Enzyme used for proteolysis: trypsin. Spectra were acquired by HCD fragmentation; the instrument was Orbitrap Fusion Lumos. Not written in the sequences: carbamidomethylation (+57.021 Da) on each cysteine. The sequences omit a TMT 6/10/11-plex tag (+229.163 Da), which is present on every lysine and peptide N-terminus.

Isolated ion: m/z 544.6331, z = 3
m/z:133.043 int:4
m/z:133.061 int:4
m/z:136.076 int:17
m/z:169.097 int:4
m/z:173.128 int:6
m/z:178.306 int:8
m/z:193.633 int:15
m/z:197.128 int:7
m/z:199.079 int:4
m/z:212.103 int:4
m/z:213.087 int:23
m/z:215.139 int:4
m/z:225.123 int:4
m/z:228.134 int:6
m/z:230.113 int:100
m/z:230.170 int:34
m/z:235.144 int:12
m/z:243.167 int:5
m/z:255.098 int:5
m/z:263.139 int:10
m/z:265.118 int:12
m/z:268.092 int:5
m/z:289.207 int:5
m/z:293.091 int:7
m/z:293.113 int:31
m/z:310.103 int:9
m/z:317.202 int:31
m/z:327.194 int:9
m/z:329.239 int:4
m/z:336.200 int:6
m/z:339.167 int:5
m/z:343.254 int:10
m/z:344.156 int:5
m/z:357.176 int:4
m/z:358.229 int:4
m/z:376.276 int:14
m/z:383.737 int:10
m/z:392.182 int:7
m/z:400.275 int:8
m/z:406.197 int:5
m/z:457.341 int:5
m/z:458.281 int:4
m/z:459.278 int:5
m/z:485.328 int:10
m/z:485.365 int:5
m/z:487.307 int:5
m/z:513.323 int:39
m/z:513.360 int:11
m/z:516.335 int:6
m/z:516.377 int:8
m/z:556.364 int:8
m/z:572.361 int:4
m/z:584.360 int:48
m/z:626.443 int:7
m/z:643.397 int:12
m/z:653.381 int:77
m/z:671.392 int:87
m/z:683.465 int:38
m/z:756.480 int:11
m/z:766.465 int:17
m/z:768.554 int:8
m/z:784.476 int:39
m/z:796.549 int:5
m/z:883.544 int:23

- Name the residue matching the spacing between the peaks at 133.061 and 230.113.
  Subtraction gives 97.052, which matches the residue mass of proline (P) (97.053).

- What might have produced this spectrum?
  SPVASIVYELNPN
Assignment confidence: secure

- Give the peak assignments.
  {"133.061": "y1", "230.113": "y2", "344.156": "y3", "317.202": "b1", "513.323": "b3", "584.360": "b4", "671.392": "b5", "784.476": "b6", "883.544": "b7", "212.103": "y2-H2O", "213.087": "y2-NH3", "653.381": "b5-H2O", "766.465": "b6-H2O", "289.207": "a1", "485.328": "a3", "556.364": "a4", "643.397": "a5", "756.480": "a6", "197.128": "PV internal", "228.134": "LN internal", "235.144": "VY-CO internal", "263.139": "VY internal", "265.118": "YE-CO internal", "293.113": "YE internal", "339.167": "ELN-H2O internal", "357.176": "ELN internal", "392.182": "VYE internal", "406.197": "YEL internal", "136.076": "immonium Y", "230.170": "intact tag"}